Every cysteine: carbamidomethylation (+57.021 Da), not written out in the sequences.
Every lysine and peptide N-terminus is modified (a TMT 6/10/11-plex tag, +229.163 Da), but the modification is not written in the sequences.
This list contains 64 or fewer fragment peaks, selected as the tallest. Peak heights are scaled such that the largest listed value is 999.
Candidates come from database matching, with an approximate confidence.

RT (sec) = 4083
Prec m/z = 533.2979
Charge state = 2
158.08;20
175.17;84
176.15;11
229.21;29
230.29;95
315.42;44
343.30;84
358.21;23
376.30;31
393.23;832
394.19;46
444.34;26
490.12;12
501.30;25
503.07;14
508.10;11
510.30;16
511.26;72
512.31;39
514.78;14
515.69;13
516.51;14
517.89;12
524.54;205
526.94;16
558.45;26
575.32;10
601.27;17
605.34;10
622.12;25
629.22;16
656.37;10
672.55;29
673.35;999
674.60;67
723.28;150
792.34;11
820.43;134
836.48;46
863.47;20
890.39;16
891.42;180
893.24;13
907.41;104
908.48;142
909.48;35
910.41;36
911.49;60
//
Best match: ITNDFAR
P(correct): 99%
Lower-ranked matches: n/a
Chemical formula: C44[13C]4H77N12[15N]O14 | Bonds covered: 6 of 6 | Source protein: NADH:flavin oxidoreductase (PAPYR_4020, A0ABQ8UNS5) | Order not fixed by the main ion series: none
Identified fragments: 175.17: y1 +R, 393.23: y3 +FA, 723.28: y6 +TND, 343.30: b1 +I, 444.34: b2 +T, 558.45: b3 +N, 673.35: b4 +D, 820.43: b5 +F, 891.42: b6 +A, 229.21: y2-NH3, 376.30: y3-NH3, 863.47: a6, 524.54: precursor-H2O++, 394.19: y3 M+1

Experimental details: The specimen is from Paratrimastix pyriformis. Experimental condition: material: cells; tmt channels: differential centrifugation subcellular fractions (LOPIT). Protease used: trypsin. Fragment spectra were generated by CID and measured on Orbitrap Fusion. Fragment masses are of low resolution, good to about 0.5 m/z.